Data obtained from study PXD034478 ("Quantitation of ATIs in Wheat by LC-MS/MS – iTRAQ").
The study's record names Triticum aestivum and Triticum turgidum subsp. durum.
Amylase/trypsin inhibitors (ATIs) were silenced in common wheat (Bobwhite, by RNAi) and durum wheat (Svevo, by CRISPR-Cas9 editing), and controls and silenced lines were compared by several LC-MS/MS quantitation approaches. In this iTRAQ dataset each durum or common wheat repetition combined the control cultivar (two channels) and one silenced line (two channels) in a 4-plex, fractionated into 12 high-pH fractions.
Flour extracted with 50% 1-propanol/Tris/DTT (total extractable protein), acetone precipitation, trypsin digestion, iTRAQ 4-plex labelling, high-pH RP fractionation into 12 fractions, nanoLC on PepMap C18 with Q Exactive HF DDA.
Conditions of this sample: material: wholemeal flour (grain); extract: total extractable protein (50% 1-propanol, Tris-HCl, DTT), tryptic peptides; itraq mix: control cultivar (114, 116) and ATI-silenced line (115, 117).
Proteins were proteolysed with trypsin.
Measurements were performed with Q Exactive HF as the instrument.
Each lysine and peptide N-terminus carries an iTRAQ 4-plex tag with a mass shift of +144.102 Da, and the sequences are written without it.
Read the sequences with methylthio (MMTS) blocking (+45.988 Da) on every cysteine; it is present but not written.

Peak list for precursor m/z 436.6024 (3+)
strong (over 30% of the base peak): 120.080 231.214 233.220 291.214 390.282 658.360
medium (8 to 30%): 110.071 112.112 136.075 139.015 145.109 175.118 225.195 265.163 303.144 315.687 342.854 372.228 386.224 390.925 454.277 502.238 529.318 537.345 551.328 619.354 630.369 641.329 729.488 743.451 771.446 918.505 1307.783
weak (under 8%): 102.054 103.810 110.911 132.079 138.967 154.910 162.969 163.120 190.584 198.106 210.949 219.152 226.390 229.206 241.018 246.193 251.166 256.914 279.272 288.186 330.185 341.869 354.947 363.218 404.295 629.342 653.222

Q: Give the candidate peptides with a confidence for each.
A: {"RVEELFVK": "almost certain"}

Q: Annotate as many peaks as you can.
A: 102.054 -> immonium E, 120.080 -> immonium F, 145.109 -> intact tag, 265.163 -> b3^2, 291.214 -> y1, 386.224 -> b5^2, 390.282 -> y2, 529.318 -> b3, 537.345 -> y3, 630.369 -> a4, 641.329 -> b4-17, 658.360 -> b4, 743.451 -> a5, 771.446 -> b5, 918.505 -> b6, 1307.783 -> parent

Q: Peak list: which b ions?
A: b3, b4, b5 and b6.

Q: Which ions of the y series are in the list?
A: y1, y2 and y3.

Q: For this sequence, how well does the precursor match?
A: Error +0.1 ppm vs. calculated m/z 436.6024.

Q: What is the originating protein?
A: transaldolase (TRITD_7Av1G155120, A0A9R0ZDI2, Triticum turgidum), residues 382 to 389; the same sequence is also encoded elsewhere (other genes: 1).